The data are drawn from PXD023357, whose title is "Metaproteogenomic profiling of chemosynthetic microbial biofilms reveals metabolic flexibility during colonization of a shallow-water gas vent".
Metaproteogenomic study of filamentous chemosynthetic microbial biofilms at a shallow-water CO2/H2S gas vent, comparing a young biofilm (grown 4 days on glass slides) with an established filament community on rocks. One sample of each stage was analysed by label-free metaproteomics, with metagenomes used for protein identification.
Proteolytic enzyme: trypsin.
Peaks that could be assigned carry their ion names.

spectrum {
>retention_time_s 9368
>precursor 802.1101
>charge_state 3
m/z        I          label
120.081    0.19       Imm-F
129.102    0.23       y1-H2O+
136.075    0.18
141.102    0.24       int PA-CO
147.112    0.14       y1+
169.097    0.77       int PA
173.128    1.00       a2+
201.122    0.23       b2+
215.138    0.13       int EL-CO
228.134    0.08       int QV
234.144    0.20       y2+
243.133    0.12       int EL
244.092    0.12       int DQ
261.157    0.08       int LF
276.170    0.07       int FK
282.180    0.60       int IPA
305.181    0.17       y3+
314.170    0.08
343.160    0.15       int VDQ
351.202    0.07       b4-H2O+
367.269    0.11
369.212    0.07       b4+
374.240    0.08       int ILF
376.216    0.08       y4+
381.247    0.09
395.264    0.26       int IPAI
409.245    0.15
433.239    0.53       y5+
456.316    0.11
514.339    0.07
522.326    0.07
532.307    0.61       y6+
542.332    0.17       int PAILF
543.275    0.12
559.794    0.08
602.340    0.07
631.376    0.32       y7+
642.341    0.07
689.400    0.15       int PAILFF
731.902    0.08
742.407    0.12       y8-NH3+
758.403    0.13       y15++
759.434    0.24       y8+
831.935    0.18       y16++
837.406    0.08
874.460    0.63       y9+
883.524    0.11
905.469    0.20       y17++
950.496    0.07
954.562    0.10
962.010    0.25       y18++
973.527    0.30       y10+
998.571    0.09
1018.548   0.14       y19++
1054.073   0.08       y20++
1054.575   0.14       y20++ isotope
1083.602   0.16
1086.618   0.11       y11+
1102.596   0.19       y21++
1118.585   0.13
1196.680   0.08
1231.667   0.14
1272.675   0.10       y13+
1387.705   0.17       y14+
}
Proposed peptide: SIPAILFFKDGELVDQVVGAASK (99%)
PTMs: none | Calculated monoisotopic mass: 2403.3050 Da | Bond coverage: 20 of 22 | Observed mass: 2403.308 Da | Residues whose order the peaks leave open: S1-I2, G11-E12